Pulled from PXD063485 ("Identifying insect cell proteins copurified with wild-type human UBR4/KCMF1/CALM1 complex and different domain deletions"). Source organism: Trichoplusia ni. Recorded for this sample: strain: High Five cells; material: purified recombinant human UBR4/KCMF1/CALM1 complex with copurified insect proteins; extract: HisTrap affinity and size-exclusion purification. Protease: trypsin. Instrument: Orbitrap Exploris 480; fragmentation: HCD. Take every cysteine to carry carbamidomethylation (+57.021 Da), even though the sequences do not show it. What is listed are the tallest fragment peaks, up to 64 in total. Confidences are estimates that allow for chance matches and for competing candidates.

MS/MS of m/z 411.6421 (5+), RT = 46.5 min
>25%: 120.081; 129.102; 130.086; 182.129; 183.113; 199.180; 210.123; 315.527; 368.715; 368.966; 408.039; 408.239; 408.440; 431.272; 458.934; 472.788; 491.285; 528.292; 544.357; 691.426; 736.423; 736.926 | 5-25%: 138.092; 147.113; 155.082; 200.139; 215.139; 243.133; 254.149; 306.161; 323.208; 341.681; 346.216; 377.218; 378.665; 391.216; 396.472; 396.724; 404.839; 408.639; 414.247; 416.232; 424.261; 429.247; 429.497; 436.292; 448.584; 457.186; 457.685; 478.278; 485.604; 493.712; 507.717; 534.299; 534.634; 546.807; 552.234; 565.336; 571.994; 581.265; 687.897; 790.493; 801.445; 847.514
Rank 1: QVIIEPHRHPGVFIARGK (confidence 99%)
PTMs: none | Elemental formula: C94H152N30O22 | Calculated monoisotopic mass: 2053.1697 Da | Taxon: Trichoplusia ni | Measured neutral mass: 2053.174 Da | Residues whose order the peaks leave open: Q1-I3, H7-H9, A15-G17
Annotation: 120.081 = imm. F, 129.102 = y1-H2O+, 130.086 = y1-NH3+, 147.113 = y1+, 155.082 = internal-PG, 200.139 = a2+, 210.123 = b2-H2O+, 215.139 = internal-IE-CO, 243.133 = internal-IE, 254.149 = internal-PGV, 315.527 = y9+++, 323.208 = b3-H2O+, 346.216 = y6++, 408.039 = p-H2O^5, 408.239 = p-NH3^5, 408.440 = p-NH3^5 13C, 408.639 = p-NH3^5 13C2, 414.247 = y4-NH3+, 424.261 = y8++, 431.272 = y4+, 436.292 = b4-H2O+, 458.934 = y12+++, 472.788 = y9++, 478.278 = b8-H2O++, 491.285 = y13+++, 534.299 = y14+++, 534.634 = y14+++ 13C, 544.357 = y5+, 546.807 = b9-H2O++, 565.336 = b5-H2O+, 571.994 = y15+++, 687.897 = y12++, 691.426 = y6+, 736.423 = y13++, 736.926 = y13++ 13C, 790.493 = y7+, 847.514 = y8+